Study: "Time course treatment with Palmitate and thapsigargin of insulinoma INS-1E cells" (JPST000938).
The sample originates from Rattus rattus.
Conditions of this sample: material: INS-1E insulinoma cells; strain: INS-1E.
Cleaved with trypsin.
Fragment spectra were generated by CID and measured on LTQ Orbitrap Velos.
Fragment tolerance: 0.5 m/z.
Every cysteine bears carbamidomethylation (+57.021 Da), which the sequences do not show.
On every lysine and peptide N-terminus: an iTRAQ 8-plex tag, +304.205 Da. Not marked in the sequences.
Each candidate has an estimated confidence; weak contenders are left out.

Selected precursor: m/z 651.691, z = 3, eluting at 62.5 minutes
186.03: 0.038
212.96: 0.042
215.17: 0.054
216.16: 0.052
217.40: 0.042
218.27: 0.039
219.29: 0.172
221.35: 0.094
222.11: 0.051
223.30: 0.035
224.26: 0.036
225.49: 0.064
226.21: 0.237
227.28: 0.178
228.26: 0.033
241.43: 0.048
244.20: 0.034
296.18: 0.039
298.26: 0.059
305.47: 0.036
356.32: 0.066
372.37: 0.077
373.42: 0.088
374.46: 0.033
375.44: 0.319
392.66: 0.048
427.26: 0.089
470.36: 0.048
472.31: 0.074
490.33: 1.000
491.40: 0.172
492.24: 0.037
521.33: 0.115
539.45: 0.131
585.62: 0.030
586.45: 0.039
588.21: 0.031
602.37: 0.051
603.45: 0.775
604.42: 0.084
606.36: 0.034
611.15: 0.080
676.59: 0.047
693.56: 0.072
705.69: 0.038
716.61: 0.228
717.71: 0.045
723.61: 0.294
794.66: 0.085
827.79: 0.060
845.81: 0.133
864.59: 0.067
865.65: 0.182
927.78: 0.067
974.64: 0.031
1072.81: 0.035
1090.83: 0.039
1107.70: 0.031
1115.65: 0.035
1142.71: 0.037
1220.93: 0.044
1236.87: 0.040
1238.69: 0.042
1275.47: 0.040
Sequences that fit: {"SFLAAANEEILDSLR": "almost certain"}
Mods: only the fixed ones | Molecular formula: C79[13C]7H141N22[15N]O28 | Bond coverage: 10 of 14 | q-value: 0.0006 | Order not fixed by the main ion series: S1-F2, L3-A4, S13-R15
Ions assigned: 375.44 (y3), 490.33 (y4), 491.40 (y4 iso1), 539.45 (b2), 586.45 (y5-17), 603.45 (y5), 604.42 (y5 iso1), 716.61 (y6), 717.71 (y6 iso1), 723.61 (b4), 794.66 (b5), 845.81 (y7), 865.65 (b6), 974.64 (y8), 1142.71 (y10-17)